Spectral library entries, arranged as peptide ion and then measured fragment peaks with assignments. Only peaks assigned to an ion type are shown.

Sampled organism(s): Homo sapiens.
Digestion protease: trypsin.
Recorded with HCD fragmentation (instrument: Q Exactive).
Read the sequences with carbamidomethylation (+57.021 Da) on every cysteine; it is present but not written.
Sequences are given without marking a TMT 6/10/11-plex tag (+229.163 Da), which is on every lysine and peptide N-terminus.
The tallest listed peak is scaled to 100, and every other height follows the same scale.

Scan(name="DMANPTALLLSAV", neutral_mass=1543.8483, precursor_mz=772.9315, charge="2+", m_z=np.array([171.113, 189.123, 230.170, 252.134, 270.145, 345.197, 448.244, 476.238, 519.280, 547.275, 633.323, 644.291, 661.318, 758.372, 831.424, 841.408, 859.419, 902.461, 912.444, 913.435, 930.455, 1015.546, 1043.539, 1156.618]), ab=np.array([4, 3, 4, 5, 2, 5, 2, 8, 2, 19, 5, 2, 100, 2, 2, 11, 13, 7, 9, 3, 59, 2, 30, 3]), label=["y2-H2O", "y2", "cleaved tag", "internal-PTA-H2O", "internal-PTA", "b1", "a2", "b2", "a3", "b3", "a4", "b4-NH3", "b4", "b5", "a6", "b6-H2O", "b6", "a7", "b7-H2O", "b7-NH3", "b7", "a8", "b8", "b9"])
Estimated confidence: 99%